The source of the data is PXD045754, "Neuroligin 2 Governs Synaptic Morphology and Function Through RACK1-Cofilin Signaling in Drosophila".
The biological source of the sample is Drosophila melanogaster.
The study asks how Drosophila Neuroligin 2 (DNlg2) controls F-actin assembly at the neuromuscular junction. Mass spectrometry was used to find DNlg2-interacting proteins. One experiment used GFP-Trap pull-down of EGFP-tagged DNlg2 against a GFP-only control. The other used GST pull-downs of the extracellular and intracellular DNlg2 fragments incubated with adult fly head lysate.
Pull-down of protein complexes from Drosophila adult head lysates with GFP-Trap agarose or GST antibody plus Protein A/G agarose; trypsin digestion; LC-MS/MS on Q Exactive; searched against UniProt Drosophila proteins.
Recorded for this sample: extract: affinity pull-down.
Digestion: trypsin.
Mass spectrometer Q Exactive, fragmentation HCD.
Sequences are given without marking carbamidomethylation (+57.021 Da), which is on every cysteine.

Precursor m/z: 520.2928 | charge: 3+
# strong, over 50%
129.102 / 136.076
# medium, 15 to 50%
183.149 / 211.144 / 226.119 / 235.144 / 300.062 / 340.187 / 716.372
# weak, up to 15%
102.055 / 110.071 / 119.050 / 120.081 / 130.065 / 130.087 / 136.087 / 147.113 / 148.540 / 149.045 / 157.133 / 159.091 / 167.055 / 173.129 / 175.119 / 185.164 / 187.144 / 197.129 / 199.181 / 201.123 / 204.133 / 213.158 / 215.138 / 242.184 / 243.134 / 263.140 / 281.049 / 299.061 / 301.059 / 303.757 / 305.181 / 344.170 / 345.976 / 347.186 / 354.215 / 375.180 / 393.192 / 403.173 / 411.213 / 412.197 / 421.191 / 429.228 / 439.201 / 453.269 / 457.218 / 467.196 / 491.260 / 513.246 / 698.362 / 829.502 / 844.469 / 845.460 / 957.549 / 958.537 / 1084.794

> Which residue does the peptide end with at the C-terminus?
Residue: lysine (K).

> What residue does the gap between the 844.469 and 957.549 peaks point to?
Difference 113.080, in line with leucine or isoleucine (L/I) (residue mass 113.084).

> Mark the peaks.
[(102.055, "E immonium"), (129.102, "y1-18"), (130.087, "y1-17"), (136.076, "Y immonium"), (147.113, "y1"), (159.091, "W immonium"), (204.133, "y2"), (235.144, "a2"), (263.140, "b2"), (305.181, "y3"), (340.187, "PLE internal"), (354.215, "KPQ internal"), (412.197, "PQW internal"), (453.269, "PLEI internal"), (491.260, "y4"), (513.246, "PQWT internal"), (698.362, "y6-18"), (716.372, "y6"), (844.469, "y7"), (957.549, "y8")]

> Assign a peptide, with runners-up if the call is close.
VYPLEIKPQWTGK (confident, 99%)